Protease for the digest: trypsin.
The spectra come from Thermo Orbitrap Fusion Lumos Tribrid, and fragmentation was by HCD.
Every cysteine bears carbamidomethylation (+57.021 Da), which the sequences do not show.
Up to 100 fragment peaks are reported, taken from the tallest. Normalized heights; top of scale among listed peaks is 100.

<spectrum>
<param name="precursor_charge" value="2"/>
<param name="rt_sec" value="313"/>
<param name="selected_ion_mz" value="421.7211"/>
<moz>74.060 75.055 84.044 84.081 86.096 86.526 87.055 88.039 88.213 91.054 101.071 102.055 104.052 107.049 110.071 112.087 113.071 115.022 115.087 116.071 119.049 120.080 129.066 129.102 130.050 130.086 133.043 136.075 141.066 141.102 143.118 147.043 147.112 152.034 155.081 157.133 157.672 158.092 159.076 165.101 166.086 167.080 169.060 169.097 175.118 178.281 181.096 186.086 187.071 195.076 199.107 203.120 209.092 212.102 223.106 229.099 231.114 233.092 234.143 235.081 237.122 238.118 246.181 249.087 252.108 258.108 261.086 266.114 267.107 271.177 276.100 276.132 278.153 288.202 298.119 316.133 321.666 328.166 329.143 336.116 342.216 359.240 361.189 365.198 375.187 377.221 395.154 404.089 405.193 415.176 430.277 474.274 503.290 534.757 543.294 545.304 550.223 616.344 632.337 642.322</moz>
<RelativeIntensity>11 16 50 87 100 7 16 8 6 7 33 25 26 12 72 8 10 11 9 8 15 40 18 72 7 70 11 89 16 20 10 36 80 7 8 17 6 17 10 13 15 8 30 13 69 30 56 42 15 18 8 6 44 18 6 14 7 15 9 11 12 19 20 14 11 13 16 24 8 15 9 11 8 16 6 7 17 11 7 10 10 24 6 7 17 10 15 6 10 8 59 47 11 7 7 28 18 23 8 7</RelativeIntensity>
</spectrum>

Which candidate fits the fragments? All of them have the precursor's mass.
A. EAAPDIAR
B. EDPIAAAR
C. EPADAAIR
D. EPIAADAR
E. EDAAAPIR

The answer is EPADAAIR, option C. Compare the matched b and y ions: 3 for A, 1 for B, 6 for C, 3 for D and 2 for E.

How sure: 0.99
Labelled peaks: 86.096 Imm-L/I; 175.118 y1; 430.277 y4; 84.044 Imm-E-H2O; 209.092 b2-H2O; 545.304 y5; 102.055 a1; 359.240 y3; 616.344 y6; 158.092 y1-NH3; 288.202 y2; 271.177 y2-NH3; 395.154 b4-H2O; 258.108 internal ADA; 342.216 y3-NH3; 112.087 Imm-R-NH3; 199.107 a2; 88.039 Imm-D; 329.143 internal ADAA